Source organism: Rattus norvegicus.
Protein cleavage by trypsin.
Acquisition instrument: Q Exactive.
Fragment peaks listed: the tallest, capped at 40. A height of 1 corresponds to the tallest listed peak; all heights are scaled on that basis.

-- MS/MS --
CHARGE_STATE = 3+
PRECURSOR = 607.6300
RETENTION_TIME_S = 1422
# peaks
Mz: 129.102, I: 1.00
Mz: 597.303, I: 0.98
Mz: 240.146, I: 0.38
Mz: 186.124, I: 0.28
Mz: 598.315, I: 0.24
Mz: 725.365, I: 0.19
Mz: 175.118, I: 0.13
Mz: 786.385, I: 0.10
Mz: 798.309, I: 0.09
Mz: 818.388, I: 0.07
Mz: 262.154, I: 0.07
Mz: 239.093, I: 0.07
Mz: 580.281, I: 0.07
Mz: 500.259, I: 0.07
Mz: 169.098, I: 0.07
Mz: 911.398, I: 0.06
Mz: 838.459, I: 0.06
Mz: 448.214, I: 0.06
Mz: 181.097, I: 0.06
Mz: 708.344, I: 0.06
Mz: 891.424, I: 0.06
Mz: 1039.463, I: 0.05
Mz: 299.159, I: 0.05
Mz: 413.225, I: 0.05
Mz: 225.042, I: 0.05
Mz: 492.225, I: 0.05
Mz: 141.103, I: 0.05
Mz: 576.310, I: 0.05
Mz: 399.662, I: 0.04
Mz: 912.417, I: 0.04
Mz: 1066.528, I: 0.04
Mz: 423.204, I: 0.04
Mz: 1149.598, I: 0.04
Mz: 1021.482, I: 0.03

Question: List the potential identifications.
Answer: GKPTSHM(ox)NNLQPSHTR
Certainty: almost certain, 99%
Runners-up: none

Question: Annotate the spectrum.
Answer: 169.098 b2-NH3, 175.118 y1, 186.124 b2, 299.159 y5^2, 413.225 y3, 492.225 b9^2, 500.259 y4, 580.281 y5-NH3, 597.303 y5, 708.344 y6-NH3, 725.365 y6, 786.385 y14-CH4SO^2, 818.388 y14^2, 838.459 y7, 1066.528 y9

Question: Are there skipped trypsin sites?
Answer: None.